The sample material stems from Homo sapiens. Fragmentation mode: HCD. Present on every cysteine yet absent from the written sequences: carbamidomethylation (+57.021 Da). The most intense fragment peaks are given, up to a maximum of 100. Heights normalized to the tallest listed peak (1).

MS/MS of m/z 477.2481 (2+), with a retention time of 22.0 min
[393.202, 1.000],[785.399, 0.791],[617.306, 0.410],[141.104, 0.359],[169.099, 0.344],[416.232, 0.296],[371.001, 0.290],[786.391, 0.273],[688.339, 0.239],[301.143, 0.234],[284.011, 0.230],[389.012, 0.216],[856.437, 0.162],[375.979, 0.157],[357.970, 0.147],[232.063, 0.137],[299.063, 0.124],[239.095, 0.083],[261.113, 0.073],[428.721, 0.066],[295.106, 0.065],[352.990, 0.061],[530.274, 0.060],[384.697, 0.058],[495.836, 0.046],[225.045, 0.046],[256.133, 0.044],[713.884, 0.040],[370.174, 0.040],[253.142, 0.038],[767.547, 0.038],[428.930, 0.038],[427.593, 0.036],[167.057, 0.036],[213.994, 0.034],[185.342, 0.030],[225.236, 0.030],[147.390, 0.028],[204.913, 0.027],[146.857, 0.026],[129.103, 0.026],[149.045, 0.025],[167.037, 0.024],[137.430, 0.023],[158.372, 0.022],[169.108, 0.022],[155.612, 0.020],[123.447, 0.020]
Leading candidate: PAPASNPSGR
Confidence: high
Modified residues: none; Monoisotopic mass: 952.4726 Da; Mass error: +9.4 ppm; Bonds covered: 6 of 9; Protein: TOM1-like protein 2 (TOM1L2, Q6ZVM7); Location: 485-494; Organism: Homo sapiens; Measured neutral mass: 952.482 Da; Order not shown by the fragments: P7-R10
Fragment matches: y4 = 416.23; y5 +N = 530.27; y6 +S = 617.31; y7 +A = 688.34; y8 +P = 785.40; y8^2 = 393.20; y9 +A = 856.44; y9^2 = 428.72; b2 +PA = 169.10; a2 = 141.10; PAS internal = 256.13; PASN internal = 370.17